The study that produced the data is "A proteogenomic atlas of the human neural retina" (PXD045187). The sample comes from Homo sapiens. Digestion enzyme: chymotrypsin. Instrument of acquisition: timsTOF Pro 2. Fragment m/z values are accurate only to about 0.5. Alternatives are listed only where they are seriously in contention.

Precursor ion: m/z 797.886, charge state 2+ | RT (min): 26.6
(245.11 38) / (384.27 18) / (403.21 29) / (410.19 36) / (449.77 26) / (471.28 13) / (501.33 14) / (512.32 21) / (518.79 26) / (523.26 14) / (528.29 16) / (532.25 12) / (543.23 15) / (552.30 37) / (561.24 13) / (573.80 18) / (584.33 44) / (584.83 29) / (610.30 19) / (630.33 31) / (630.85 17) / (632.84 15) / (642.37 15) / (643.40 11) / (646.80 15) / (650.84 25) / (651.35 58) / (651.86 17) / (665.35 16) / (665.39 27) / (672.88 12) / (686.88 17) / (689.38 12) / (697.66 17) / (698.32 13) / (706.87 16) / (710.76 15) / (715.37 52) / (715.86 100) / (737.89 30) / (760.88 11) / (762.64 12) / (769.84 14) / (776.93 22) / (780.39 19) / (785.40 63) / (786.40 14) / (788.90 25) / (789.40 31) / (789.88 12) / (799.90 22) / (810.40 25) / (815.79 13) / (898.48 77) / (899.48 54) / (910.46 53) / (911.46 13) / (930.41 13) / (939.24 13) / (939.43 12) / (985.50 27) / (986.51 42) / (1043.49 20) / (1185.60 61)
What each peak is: 384.27 -> b3, 410.19 -> y3, 512.32 -> b4, 523.26 -> y4, 552.30 -> b5-NH3, 610.30 -> y5, 715.37 -> b13++, 785.40 -> b7, 786.40 -> b7 isotope, 788.90 -> p-H2O++, 810.40 -> y7, 898.48 -> b8, 899.48 -> b8 isotope, 939.43 -> y8, 985.50 -> b9, 1185.60 -> b11
First choice: RQVQGSEISSIDEF
P(correct): 0.99
Modifications: none | Elemental formula: C67H107N19O26 | Calculated mass: 1593.7635 Da | Matched intensity: 34% | Cleavages seen: 9 of 13 | Protein match: Vacuolar protein sorting-associated protein 28 homolog (VPS28, Q9UK41) | Residues: 82-95 | Protein's organism: Homo sapiens | Precursor neutral mass: 1593.757 Da | Order not fixed by the main ion series: R1-V3, G5-S6, D12-E13